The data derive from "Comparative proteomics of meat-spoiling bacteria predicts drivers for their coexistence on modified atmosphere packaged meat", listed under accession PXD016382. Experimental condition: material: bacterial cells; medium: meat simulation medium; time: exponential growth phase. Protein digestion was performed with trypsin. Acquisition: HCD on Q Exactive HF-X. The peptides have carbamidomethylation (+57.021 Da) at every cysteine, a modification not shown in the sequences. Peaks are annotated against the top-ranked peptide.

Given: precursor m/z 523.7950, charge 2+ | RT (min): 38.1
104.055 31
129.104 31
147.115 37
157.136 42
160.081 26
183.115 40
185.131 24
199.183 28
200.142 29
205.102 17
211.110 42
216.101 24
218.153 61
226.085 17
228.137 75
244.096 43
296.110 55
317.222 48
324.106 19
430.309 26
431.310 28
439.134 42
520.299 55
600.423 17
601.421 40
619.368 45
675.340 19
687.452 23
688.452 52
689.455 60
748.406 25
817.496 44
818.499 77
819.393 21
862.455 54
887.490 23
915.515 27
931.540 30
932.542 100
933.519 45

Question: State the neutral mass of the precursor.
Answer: Applying (m/z − 1.00728) × 2 yields 1045.575 Da.

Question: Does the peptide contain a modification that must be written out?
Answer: No modifications to list.

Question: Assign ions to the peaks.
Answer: y4 at 520.299; y5 at 619.368; y6 at 748.406; y7 at 862.455; b2 at 185.131; a2 at 157.136; imm. M at 104.055

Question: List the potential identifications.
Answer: LANEVMITR 0.99